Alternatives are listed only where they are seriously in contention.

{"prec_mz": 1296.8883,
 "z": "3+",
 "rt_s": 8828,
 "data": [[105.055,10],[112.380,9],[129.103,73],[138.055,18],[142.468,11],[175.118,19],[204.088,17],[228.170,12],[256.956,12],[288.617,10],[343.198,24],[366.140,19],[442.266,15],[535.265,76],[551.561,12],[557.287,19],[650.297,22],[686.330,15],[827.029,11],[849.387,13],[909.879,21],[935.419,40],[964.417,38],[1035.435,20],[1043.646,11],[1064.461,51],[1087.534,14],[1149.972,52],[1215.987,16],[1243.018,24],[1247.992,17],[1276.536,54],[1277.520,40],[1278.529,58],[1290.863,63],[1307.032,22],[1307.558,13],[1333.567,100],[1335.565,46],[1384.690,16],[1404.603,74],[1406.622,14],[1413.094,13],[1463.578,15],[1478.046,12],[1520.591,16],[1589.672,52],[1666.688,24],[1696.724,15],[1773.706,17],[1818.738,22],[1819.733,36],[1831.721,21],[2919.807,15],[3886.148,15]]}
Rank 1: KVDVDEYDENKFVDEEDGGDGQAGPDEGEVDSC[Carbamidomethyl]LR at M+1 (0.55); or KVDVDEYDENKFVDEEDGGDGQ[Deamidated]AGPDEGEVDSC[Carbamidomethyl]LR (0.20); or KVDVDEYDEN[Deamidated]KFVDEEDGGDGQAGPDEGEVDSC[Carbamidomethyl]LR (0.15)
Protein's organism: Homo sapiens
Neutral mass: 3887.643 Da (M+1 peak)
Labelled peaks under the best match:
| m/z | ion |
|---|---|
| 175.118 | y1 |
| 228.170 | b2 |
| 343.198 | b3 |
| 442.266 | b4 |
| 535.265 | y4 |
| 557.287 | b5 |
| 650.297 | y5 |
| 686.330 | b6 |
| 849.387 | b7 |
| 909.879 | y18++ |
| 935.419 | y8 |
| 964.417 | b8 |
| 1035.435 | b17++ |
| 1064.461 | y9 |
| 1149.972 | b20++ |
| 1276.536 | y11 |
| 1290.863 | prec-NH3+++ |
| 1333.567 | y12 |
| 1404.603 | y13 |
| 1589.672 | y15 |
| 1818.738 | y18 |
| 1819.733 | y18 isotope |

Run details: Taxon: Homo sapiens. The sample: fraction: 03. Proteins were subjected to digestion with trypsin. Fragment ions were generated by HCD.